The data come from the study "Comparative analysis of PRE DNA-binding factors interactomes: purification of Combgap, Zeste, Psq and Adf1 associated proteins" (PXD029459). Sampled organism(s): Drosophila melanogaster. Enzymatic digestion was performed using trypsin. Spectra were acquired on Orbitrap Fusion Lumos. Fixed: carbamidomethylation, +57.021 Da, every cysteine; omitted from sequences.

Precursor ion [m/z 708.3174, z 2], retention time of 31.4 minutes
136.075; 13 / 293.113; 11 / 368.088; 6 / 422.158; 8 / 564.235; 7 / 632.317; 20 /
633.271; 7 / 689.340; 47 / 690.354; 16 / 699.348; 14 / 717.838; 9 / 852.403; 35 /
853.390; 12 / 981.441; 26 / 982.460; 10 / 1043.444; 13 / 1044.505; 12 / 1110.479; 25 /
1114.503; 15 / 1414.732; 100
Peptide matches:
#1 AAYEEYGPSICR	90%
PTMs: only the fixed ones; Molecular formula: C61H90N16O21S; Precursor error: +1.1 ppm; Share of listed intensity explained: 47%; Cleavages seen: 5 of 11; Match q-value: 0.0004; Protein: Actin-related protein 3 (Arp3, P32392); Protein's organism: Drosophila melanogaster; Order not fixed by the main ion series: A1-Y3, P8-R12
What each peak is: [(136.08, "imm(Y)"), (293.11, "internal-YE"), (422.16, "internal-YEE"), (564.24, "b5"), (632.32, "y5"), (689.34, "y6"), (852.40, "y7"), (981.44, "y8"), (1110.48, "y9")]